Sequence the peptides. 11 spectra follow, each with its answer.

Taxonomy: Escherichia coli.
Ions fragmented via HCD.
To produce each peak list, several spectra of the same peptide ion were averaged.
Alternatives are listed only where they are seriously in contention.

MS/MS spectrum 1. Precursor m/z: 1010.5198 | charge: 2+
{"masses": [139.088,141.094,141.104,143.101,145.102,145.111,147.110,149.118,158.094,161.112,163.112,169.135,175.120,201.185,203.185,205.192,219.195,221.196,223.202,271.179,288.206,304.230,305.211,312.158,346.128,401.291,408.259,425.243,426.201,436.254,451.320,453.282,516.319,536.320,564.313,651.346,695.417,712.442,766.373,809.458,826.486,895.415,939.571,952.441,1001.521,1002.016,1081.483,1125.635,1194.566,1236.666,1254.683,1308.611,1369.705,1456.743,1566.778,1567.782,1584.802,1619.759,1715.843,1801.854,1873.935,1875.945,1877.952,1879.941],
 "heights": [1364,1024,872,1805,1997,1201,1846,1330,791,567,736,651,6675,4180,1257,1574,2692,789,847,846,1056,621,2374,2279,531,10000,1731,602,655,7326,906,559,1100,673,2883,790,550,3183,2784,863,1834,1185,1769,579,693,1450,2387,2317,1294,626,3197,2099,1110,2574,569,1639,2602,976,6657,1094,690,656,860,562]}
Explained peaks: y1-NH3 at 158.094, y1 at 175.120, y2-NH3 at 271.179, y2 at 288.206, tag ion at 305.211, int. PVD at 312.158, y3 at 401.291, a1 at 408.259, int. PVDI at 425.243, int. NPVD at 426.201, b1 at 436.254, y4 at 516.319, a2 at 536.320, b2 at 564.313, b3 at 651.346, y6-NH3 at 695.417, y6 at 712.442, b4 at 766.373, y7-NH3 at 809.458, y7 at 826.486, b5 at 895.415, y8 at 939.571, b6 at 952.441, p-H2O^2+ at 1001.521, p-NH3^2+ at 1002.016, b7 at 1081.483, y10 at 1125.635, b8 at 1194.566, y11-H2O at 1236.666, y11 at 1254.683, b9 at 1308.611, y12 at 1369.705, y13 at 1456.743, y14-H2O at 1566.778, y14-NH3 at 1567.782, y14 at 1584.802, b12 at 1619.759, b13-NH3 at 1715.843
Suggested sequence: (itraq8)-MQSDEGEINPVDILR
Confidence: 0.99
Residues whose order the peaks leave open: P10-V11

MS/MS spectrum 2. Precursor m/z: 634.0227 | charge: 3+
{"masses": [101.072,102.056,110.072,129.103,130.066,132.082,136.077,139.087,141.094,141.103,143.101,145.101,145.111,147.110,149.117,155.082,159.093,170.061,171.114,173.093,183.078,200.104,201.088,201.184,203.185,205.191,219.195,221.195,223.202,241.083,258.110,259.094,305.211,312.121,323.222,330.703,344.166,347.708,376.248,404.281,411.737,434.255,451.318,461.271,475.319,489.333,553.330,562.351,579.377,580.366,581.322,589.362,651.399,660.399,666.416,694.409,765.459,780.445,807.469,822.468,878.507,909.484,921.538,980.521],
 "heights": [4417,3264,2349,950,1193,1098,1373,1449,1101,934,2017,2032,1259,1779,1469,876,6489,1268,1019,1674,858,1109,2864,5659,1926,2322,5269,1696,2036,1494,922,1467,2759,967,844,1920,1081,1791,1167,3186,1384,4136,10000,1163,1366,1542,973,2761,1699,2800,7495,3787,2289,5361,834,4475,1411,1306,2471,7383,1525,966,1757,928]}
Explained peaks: Imm-Q at 101.072, Imm-E at 102.056, Imm-W at 159.093, tag ion at 305.211, b1 at 404.281, y1 at 451.318, b2 at 475.319, y2-NH3 at 562.351, y2 at 579.377, b3 at 589.362, b4 at 660.399, y3 at 765.459, b5 at 807.469, b6 at 878.507
Suggested sequence: (itraq8)-VANAFAQEWQK(itraq8)
Confidence: 0.99
Residues whose order the peaks leave open: Q7-E8

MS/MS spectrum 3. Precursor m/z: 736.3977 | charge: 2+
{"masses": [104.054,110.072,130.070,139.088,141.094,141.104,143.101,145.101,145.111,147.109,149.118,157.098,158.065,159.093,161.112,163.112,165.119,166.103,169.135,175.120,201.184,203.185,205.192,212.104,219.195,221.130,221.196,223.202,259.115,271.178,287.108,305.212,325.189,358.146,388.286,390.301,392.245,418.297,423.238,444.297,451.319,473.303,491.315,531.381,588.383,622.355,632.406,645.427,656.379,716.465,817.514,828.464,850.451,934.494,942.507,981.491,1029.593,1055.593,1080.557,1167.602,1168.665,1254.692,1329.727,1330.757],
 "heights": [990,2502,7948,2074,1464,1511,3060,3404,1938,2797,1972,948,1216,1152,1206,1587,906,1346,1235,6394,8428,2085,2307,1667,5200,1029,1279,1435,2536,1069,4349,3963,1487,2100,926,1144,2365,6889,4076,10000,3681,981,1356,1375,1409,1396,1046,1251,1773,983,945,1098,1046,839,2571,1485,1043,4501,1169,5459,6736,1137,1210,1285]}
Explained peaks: Imm-M at 104.054, y1 at 175.120, tag ion at 305.212, b1 at 392.245, y3 at 423.238, b2-H2O at 473.303, b2 at 491.315, b3 at 622.355, y8 at 850.451, y9 at 981.491, y10 at 1080.557
Suggested sequence: (itraq8)-SVMLAAGDTFR
Confidence: 0.90
Residues whose order the peaks leave open: L4-D8, T9-F10

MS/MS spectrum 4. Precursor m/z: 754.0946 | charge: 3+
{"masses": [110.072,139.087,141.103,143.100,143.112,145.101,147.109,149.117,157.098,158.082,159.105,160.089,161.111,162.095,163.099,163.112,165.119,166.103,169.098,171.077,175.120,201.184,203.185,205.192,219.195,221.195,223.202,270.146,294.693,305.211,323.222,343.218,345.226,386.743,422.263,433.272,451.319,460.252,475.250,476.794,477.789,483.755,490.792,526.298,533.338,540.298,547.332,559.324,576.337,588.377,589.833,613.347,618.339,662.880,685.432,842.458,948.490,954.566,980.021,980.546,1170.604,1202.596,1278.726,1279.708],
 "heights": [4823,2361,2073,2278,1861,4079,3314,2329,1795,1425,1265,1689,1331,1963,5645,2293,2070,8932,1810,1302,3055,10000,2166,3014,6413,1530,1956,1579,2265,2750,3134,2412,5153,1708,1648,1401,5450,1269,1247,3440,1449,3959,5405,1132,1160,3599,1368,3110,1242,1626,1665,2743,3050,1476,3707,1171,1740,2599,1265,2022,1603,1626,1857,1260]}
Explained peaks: Imm-H at 110.072, int. PAT at 270.146, y2^2+ at 294.693, tag ion at 305.211, y3^2+ at 343.218, y1 at 451.319, y6^2+ at 477.789, b6^2+ at 483.755, b7^2+ at 540.298, b2-NH3 at 559.324, b2 at 576.337, y2 at 588.377, b8^2+ at 589.833, b9^2+ at 618.339, y3 at 685.432, b6-H2O at 948.490, y6 at 954.566
Suggested sequence: (itraq8)-RDGTMTLVGAPATPHK(itraq8)
Confidence: 0.99
Residues whose order the peaks leave open: R1-D2, G3-T6, P11-T13

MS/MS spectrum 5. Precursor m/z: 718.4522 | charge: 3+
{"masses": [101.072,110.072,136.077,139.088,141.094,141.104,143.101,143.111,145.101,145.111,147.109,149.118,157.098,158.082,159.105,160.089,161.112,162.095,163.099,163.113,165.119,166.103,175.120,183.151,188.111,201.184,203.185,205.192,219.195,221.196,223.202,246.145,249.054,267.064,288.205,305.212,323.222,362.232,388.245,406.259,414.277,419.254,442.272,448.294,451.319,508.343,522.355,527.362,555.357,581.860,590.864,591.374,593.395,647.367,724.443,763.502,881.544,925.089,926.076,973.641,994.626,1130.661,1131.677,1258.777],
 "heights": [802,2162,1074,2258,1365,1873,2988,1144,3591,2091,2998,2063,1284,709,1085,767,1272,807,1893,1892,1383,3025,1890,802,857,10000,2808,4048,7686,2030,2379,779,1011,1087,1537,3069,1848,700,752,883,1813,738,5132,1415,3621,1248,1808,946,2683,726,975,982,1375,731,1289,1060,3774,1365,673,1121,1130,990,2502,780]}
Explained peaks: tag ion at 305.212, b1 at 406.259, b3^2+ at 448.294, y1 at 451.319, y2 at 522.355, b6-H2O^2+ at 581.860, b6^2+ at 590.864, b6^2+ isotope at 591.374, y3 at 593.395, b9^2+ at 724.443, y5 at 763.502, y7 at 973.641, y10 at 1258.777
Suggested sequence: (itraq8)-TGK(itraq8)PTSPLGLAAK(itraq8)
Confidence: 0.90
Residues whose order the peaks leave open: G2-K3, P4-S6, P7-L8

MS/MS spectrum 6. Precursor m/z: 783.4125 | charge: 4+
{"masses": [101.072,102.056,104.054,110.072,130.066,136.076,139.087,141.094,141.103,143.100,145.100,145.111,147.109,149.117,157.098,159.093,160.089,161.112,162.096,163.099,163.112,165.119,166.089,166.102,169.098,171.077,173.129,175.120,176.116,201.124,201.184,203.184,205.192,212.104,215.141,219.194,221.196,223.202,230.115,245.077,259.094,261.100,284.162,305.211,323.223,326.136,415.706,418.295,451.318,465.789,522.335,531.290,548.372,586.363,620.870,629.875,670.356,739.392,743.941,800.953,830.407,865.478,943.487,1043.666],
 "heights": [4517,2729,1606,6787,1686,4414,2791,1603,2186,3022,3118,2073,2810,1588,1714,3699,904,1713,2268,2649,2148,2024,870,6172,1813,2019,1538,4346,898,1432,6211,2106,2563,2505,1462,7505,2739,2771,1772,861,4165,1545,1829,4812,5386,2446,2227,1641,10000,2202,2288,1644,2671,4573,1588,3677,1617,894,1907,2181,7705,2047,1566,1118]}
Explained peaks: Imm-Q at 101.072, Imm-E at 102.056, y1 at 175.120, tag ion at 305.211, y7^2+ at 415.706, b5^2+ at 465.789, b6^2+ at 522.335, y4 at 531.290, b7^2+ at 586.363, b8-H2O^2+ at 620.870, b8^2+ at 629.875, b11^2+ at 800.953, y7 at 830.407, b12^2+ at 865.478, y8 at 943.487, b6 at 1043.666
Suggested sequence: (itraq8)-RLENLLQSINDEQTQTLPSDELNR
Confidence: 0.90
Residues whose order the peaks leave open: R1-L5, I9-D11, Q13-T16, P18-D20, E21-N23

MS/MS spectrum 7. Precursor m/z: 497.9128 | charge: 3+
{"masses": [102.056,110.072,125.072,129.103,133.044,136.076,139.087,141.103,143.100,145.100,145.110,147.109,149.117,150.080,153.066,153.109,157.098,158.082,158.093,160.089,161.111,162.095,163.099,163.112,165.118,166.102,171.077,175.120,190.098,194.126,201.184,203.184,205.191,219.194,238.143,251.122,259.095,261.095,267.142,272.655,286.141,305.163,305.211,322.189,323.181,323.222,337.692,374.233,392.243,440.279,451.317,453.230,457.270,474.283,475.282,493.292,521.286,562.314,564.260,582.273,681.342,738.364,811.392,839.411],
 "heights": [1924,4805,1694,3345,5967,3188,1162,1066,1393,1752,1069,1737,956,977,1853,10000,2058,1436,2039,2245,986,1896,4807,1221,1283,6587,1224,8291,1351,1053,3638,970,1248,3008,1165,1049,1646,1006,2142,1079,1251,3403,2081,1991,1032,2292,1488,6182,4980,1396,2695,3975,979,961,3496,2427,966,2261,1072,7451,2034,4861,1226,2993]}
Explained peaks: Imm-E at 102.056, Imm-C(cam) at 133.044, y1-NH3 at 158.093, y1 at 175.120, int. GVE at 286.141, y2-NH3 at 305.163, tag ion at 305.211, y2 at 322.189, b1 at 392.243, y3 at 453.230, b2-H2O at 475.282, b2 at 493.292, y4-H2O at 564.260, y4 at 582.273, y5 at 681.342, y6 at 738.364, b5 at 811.392, y7 at 839.411
Suggested sequence: (itraq8)-STC(cam)TGVEMFR
Confidence: 0.99
Residues whose order the peaks leave open: none

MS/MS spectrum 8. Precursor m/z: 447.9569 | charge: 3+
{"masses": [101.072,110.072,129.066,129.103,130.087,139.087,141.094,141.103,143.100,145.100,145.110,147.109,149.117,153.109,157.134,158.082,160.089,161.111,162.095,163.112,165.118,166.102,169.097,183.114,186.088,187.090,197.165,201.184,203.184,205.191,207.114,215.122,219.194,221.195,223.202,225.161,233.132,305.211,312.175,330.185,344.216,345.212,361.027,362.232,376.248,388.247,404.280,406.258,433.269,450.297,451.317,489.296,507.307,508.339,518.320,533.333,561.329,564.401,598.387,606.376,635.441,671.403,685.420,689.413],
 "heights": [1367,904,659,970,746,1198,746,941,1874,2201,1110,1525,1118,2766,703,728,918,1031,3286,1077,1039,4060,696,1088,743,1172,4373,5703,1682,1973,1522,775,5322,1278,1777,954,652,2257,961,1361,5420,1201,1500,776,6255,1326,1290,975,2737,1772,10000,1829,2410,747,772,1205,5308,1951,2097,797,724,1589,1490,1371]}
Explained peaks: tag ion at 305.211, b1 at 406.258, y1 at 451.317, b2-H2O at 489.296, b2 at 507.307, y2 at 564.401, b3 at 606.376, y3 at 635.441, b4-H2O at 689.413
Suggested sequence: (itraq8)-TTVTALK(itraq8)
Confidence: 0.99
Residues whose order the peaks leave open: none

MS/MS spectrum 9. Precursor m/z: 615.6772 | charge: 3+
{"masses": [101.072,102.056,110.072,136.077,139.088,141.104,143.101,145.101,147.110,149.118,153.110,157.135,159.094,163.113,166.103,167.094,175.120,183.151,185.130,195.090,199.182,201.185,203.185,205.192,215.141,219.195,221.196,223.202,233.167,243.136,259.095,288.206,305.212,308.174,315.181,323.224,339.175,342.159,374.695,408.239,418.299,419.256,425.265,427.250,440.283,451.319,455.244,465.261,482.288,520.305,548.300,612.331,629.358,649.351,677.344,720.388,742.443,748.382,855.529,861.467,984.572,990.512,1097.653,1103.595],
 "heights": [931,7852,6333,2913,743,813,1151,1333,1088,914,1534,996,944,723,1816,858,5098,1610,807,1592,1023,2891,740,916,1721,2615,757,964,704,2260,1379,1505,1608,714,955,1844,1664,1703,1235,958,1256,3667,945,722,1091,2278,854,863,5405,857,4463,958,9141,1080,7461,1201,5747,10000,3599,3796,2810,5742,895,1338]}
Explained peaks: Imm-E at 102.056, Imm-H at 110.072, int. AL-CO at 157.135, int. GH-CO at 167.094, y1 at 175.120, int. AL at 185.130, int. GH at 195.090, int. LE-CO at 215.141, int. LE at 243.136, int. EE at 259.095, y2 at 288.206, tag ion at 305.212, int. GHL at 308.174, y5^2+ at 315.181, int. FGH at 342.159, y3-NH3 at 408.239, b1 at 419.256, y3 at 425.265, int. LFGH at 455.244, y4-NH3 at 465.261, y4 at 482.288, a2 at 520.305, b2 at 548.300, y5-NH3 at 612.331, y5 at 629.358, b3 at 677.344, a4 at 720.388, y6 at 742.443, b4 at 748.382, y7 at 855.529, b5 at 861.467, y8 at 984.572, b6 at 990.512, y9 at 1097.653, b7 at 1103.595
Suggested sequence: (itraq8)-NEEALELLFGHLR
Confidence: 0.99
Residues whose order the peaks leave open: none

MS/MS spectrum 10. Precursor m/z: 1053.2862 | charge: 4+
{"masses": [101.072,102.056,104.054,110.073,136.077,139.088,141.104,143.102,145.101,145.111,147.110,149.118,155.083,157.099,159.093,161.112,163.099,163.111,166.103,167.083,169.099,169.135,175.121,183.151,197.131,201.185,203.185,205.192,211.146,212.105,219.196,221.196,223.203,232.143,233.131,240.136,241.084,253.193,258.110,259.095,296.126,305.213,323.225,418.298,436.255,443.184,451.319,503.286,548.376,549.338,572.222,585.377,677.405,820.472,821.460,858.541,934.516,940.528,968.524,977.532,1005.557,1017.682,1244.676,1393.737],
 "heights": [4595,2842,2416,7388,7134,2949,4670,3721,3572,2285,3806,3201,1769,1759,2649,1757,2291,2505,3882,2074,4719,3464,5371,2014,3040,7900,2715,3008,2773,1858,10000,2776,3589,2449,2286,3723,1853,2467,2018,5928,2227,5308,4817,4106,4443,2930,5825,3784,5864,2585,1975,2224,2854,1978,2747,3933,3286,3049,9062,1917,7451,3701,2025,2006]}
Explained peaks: Imm-Q at 101.072, Imm-E at 102.056, Imm-M at 104.054, Imm-Y at 136.077, y1 at 175.121, tag ion at 305.213, b1 at 436.255, int. PSEE at 443.184, b2 at 549.338, int. PSEEE at 572.222, y5 at 585.377, b3 at 677.405, b5 at 821.460, y13-NH3^2+ at 940.528, b6 at 968.524, y14^2+ at 977.532, y6 at 1017.682
Suggested sequence: (itraq8)-MLQSGFPSEEEQVAQYQGMLQMFNDK(itraq8)PVTLR
Confidence: 0.90
Residues whose order the peaks leave open: S4-G5, P7-Q17, G18-D25, P27-L30

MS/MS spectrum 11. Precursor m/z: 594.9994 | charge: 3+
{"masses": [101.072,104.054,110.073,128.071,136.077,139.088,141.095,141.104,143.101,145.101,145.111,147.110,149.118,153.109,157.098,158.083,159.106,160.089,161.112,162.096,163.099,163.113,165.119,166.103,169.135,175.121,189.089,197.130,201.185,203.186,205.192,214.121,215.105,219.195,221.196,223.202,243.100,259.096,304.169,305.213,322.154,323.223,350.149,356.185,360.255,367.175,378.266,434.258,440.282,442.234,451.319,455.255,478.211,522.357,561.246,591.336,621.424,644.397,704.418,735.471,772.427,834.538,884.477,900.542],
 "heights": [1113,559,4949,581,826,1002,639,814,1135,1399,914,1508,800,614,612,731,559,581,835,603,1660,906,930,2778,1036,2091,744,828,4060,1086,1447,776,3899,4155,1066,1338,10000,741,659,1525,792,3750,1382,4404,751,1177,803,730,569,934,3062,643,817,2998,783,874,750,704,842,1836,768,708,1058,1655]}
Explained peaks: Imm-Q at 101.072, Imm-M at 104.054, Imm-H at 110.073, y1 at 175.121, tag ion at 305.213, b5^2+ at 442.234, y5 at 591.336, y6 at 704.418, y8 at 900.542
Suggested sequence: (itraq8)-Q(pyro)THQTPVIMLTAR
Confidence: 0.90
Residues whose order the peaks leave open: Q1-T5, P6-V7, M9-A12